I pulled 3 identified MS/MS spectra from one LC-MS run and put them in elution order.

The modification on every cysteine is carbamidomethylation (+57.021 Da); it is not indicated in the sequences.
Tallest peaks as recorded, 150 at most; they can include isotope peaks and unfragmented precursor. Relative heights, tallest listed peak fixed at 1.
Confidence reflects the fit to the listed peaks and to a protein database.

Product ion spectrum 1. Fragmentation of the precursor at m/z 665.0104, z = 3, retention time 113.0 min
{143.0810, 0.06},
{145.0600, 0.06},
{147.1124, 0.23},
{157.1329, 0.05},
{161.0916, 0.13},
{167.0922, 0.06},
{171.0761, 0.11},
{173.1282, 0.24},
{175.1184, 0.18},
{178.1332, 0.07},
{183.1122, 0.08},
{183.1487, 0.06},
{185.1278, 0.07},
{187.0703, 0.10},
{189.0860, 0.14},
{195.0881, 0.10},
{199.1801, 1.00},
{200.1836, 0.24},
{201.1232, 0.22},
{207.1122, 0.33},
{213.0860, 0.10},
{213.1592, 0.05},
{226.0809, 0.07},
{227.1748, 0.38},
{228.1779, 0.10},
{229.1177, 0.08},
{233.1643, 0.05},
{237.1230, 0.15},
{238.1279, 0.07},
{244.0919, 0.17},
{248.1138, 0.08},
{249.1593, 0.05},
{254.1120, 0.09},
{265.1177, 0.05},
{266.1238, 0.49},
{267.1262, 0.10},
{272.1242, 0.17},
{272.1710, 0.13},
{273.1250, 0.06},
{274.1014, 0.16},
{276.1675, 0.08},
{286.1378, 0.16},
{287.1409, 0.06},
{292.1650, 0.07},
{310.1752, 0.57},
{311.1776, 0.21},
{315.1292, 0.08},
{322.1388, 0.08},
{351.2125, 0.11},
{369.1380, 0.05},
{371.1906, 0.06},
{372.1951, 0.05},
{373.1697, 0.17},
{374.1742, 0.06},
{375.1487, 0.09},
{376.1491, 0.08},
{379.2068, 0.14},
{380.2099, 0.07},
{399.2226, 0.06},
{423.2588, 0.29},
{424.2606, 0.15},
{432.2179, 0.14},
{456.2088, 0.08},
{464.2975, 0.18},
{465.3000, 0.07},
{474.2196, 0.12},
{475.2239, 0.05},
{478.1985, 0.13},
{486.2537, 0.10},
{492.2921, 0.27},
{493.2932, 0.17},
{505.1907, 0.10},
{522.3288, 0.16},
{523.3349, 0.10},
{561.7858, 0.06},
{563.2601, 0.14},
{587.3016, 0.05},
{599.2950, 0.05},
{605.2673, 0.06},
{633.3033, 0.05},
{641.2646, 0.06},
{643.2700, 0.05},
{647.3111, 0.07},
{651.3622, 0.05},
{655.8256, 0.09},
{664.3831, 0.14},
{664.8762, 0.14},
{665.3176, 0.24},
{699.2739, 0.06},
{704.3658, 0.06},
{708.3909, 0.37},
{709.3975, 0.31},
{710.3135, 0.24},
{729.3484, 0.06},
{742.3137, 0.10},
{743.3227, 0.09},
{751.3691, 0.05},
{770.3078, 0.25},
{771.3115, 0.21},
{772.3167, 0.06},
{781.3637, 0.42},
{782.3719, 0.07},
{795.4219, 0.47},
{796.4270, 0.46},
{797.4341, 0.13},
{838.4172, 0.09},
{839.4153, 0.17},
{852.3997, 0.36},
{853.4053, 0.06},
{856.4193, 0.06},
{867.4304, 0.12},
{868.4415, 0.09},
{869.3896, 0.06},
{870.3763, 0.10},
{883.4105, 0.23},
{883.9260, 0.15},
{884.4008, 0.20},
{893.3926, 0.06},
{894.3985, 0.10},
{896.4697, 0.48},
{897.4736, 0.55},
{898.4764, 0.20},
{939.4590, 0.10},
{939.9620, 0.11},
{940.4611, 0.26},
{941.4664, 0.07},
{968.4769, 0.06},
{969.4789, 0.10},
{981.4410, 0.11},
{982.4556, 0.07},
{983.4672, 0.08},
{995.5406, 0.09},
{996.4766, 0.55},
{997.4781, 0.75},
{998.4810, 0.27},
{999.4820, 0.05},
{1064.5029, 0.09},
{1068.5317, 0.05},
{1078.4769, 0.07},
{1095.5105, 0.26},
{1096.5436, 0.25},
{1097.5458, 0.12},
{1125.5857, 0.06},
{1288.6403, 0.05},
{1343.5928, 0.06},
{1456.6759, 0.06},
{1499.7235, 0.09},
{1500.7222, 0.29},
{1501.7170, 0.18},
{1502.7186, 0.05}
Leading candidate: ILAGHPDYEVTSGEVIYK selected as M+2, high
Modifications: none; Neutral mass: 1992.009 Da (M+2 peak)
Identified fragments:
199.1801: a2
997.4781: b9 13C
310.1752: y2
897.4736: y8 13C
996.4766: b9
266.1238: internal AGH
896.4697: y8
795.4219: y7
796.4270: y7 13C
227.1748: b2
708.3909: y6
709.3975: y6 13C
1500.7222: y13 13C
423.2588: y3
492.2921: b5
998.4810: b9 13C2
940.4611: y17++ 13C2
200.1836: a2 13C
147.1124: y1
311.1776: y2 13C
898.4764: y8 13C2
464.2975: a5
1501.7170: y13 13C2
373.1697: internal SGEV
493.2932: b5 13C
522.3288: y4
274.1014: internal SGE
286.1378: internal GEV
424.2606: y3 13C
379.2068: internal LAGH
797.4341: y7 13C2
867.4304: b8
939.9620: y17++ 13C
969.4789: a9 13C
228.1779: b2 13C
267.1262: internal AGH 13C
523.3349: y4 13C
505.1907: internal PDYE
939.4590: y17++
995.5406: y9
868.4415: b8 13C
375.1487: internal TSGE
1499.7235: y13
376.1491: internal PDY
465.3000: a5 13C
380.2099: internal LAGH 13C
292.1650: y2-H2O
968.4769: a9
374.1742: internal SGEV 13C
399.2226: internal GEVI
287.1409: internal GEV 13C
704.3658: b7
633.3033: b12-H2O++
999.4820: b9 13C3
1502.7186: y13 13C3

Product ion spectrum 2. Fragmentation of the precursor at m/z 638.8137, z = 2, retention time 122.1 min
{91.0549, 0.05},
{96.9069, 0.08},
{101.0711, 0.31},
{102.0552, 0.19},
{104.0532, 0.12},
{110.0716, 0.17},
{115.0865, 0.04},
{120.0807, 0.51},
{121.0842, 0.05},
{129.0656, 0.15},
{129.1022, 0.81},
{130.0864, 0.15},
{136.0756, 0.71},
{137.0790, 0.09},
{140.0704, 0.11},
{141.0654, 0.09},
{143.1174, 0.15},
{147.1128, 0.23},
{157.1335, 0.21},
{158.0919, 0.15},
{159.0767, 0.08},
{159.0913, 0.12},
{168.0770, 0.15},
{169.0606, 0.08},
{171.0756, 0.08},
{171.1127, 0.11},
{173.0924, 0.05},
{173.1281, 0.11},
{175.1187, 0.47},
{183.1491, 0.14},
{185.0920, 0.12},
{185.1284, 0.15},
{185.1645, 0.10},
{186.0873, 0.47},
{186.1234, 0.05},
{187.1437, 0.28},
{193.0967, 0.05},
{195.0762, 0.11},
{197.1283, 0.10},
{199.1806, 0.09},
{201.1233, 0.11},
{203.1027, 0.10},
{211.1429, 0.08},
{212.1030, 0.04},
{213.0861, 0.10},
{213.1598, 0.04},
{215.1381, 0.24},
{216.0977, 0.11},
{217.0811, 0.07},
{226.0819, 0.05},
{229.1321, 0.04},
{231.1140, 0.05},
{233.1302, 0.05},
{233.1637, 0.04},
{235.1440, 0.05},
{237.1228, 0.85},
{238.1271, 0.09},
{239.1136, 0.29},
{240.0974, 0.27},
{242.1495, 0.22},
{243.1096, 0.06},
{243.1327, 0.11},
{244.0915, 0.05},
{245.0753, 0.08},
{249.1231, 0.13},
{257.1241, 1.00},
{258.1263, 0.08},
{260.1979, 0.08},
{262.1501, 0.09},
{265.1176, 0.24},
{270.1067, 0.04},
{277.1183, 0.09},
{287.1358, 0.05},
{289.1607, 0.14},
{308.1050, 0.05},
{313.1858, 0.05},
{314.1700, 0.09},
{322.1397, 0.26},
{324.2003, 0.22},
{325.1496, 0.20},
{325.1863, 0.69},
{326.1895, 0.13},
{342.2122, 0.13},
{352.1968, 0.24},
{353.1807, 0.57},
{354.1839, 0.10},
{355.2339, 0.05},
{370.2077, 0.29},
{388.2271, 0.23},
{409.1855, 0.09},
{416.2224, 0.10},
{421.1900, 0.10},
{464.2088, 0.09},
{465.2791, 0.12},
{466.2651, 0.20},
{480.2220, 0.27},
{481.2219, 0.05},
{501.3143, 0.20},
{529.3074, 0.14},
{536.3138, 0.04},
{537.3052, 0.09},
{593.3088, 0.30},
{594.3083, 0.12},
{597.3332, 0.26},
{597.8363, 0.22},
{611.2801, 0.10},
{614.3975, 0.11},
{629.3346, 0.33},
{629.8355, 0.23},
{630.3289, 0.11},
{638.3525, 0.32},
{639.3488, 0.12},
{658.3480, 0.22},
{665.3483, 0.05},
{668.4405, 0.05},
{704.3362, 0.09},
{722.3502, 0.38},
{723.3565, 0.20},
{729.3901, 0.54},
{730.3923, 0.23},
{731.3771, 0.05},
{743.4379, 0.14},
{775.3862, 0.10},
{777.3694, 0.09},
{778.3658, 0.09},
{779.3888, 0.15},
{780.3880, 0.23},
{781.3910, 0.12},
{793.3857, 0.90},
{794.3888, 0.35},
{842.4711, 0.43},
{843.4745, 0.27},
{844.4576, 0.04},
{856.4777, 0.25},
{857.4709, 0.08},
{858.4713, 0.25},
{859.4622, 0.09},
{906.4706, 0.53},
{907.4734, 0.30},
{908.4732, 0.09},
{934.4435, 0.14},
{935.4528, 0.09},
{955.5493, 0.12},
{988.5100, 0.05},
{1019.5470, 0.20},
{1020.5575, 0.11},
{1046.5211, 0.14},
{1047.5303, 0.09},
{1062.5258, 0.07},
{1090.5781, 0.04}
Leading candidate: ETGMDELLVNR, fairly high
Modifications: none; Precursor error: -0.0 ppm; Neutral mass: 1275.613 Da
Identified fragments:
175.1187: y1
858.4713: y7
388.2271: y3
501.3143: y4
102.0552: a1
158.0919: y1-NH3
743.4379: y6
289.1607: y2
1046.5211: y9
104.0532: immonium M
614.3975: y5
213.0861: b2-H2O
203.1027: a2
1047.5303: y9 13C
270.1067: b3-H2O

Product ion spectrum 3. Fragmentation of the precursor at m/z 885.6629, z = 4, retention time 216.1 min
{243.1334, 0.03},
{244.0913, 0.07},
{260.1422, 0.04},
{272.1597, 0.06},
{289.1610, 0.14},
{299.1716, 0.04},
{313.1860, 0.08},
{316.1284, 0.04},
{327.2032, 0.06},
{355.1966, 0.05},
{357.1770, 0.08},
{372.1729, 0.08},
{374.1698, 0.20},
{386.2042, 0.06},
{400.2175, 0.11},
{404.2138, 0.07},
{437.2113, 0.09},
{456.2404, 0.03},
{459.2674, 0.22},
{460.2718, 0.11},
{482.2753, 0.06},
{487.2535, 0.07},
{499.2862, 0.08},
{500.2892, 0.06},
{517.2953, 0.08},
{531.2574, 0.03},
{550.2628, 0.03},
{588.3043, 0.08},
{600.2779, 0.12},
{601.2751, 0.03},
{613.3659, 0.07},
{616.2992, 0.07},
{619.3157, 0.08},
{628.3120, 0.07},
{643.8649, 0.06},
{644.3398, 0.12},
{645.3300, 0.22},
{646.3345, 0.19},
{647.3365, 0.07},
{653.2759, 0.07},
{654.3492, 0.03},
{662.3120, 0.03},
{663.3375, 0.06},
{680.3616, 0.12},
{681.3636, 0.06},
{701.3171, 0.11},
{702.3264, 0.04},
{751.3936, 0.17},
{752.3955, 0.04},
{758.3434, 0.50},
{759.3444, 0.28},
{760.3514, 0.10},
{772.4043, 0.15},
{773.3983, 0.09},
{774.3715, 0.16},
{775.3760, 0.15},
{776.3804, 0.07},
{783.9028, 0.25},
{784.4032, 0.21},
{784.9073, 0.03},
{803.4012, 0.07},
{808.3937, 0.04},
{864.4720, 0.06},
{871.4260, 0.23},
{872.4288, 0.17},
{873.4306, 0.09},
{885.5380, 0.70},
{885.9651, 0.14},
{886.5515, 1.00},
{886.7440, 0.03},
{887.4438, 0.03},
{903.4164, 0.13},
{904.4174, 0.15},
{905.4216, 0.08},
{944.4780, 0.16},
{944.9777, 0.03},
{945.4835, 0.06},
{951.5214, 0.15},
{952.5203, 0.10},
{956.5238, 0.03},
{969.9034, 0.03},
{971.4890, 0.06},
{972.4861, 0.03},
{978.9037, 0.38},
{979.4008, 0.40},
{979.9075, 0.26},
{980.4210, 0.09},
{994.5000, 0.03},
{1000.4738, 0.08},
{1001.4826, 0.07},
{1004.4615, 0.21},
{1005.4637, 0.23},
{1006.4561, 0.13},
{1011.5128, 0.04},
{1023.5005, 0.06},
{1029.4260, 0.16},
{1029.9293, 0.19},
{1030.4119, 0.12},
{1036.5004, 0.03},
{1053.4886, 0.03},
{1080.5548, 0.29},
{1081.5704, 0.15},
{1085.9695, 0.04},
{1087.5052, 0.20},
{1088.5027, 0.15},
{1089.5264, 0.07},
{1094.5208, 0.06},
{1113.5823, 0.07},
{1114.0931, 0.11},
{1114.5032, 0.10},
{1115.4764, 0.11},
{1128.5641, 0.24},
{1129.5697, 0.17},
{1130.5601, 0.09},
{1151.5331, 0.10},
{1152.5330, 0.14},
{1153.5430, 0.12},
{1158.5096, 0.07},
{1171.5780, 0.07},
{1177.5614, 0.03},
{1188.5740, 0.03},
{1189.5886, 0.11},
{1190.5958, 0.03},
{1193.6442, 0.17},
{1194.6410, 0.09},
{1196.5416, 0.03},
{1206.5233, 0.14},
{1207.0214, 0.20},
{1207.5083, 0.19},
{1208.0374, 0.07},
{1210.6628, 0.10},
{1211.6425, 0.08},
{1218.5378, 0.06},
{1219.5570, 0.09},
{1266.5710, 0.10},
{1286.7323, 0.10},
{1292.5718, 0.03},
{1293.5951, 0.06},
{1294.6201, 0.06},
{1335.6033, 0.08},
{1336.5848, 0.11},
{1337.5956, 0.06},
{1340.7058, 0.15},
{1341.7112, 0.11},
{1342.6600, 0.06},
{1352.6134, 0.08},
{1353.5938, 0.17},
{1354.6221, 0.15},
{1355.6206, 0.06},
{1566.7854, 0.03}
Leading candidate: MKEAALQIAGDPSGITPGDCSSLMSEIGTYFDR plus a sodium ion in place of a proton (+21.982 Da), site not determined, fairly high
Neutral mass: 3538.622 Da
Identified fragments:
758.3434: y6
979.4008: y17++ 13C
978.9037: y17++
759.3444: y6 13C
979.9075: y17++ 13C2
783.9028: b16-NH3++
1128.5641: b11
871.4260: y7
784.4032: b16-NH3++ 13C
1087.5052: y9
1207.0214: y22++ 13C
1029.9293: y18++ 13C
1129.5697: b11 13C
872.4288: y7 13C
1029.4260: y18++
1088.5027: y9 13C
772.4043: b7
1206.5233: y22++
1152.5330: b23-H2O++
600.2779: y4
644.3398: b6
400.2175: internal KEAA
701.3171: y5
760.3514: y6 13C2
437.2113: y3
873.4306: y7 13C2
313.1860: internal ALQ
357.1770: internal IAGD
1000.4738: y8
244.0913: internal AGD
1001.4826: y8 13C
1218.5378: y10
272.1597: internal GIT
1294.6201: b13-H2O
355.1966: internal PSGI
702.3264: y5 13C
260.1422: b2
1085.9695: y19++
956.5238: b9
531.2574: b5
456.2404: internal PSGIT
784.9073: b16-NH3++ 13C2
1566.7854: b16-NH3
969.9034: y17-H2O++

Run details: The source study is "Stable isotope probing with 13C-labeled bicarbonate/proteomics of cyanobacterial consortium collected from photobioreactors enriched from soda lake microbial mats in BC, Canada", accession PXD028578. Sample conditions: organism: cyanobacterial consortium (Candidatus Phormidium alkaliphilum with heterotrophic bacteria); material: cell pellet; treatment: 13C-bicarbonate (2% 13C); setting: stirred photobioreactor, 16:8 h light:dark. The peptides result from digestion with trypsin. Instrument used: Q Exactive. Fragmentation used: HCD.